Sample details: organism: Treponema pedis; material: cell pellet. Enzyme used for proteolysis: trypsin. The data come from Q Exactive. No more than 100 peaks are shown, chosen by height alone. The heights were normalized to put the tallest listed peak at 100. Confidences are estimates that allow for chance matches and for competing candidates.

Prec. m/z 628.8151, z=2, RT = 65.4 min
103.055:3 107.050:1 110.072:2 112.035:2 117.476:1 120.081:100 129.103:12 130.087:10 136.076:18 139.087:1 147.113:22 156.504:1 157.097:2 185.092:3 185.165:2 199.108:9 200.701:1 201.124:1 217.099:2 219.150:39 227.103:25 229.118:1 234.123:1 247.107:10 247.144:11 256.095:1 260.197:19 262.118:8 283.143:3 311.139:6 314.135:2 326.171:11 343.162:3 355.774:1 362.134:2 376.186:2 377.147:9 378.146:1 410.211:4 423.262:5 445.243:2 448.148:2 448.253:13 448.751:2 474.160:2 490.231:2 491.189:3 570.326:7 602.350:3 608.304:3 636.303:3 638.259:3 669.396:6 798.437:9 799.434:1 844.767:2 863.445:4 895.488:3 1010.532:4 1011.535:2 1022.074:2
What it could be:
1) (pyro)-QYSPEVFYLK: 0.99
Formula: C62H85N11O17
Calculated monoisotopic mass: 1255.6125 Da
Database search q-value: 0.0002
Precursor neutral mass: 1255.616 Da
Order taken from the database: Q1-S3
What each peak is:
immonium F 120.081
y1-H2O 129.103
y1-NH3 130.087
immonium Y 136.076
y1 147.113
int SP-CO 157.097
int SP 185.092
int PE-CO 199.108
int EV-CO 201.124
int VF-CO 219.150
int PE 227.103
int EV 229.118
a2 247.107
int VF 247.144
y2 260.197
int FY-CO 283.143
int FY 311.139
int SPE 314.135
int PEV 326.171
b3 362.134
int EVF 376.186
y3 423.262
y7++ 448.253
y7++ M+1 448.751
y4 570.326
int PEVFY 636.303
y5 669.396
y6 798.437
y6 M+1 799.434
y7 895.488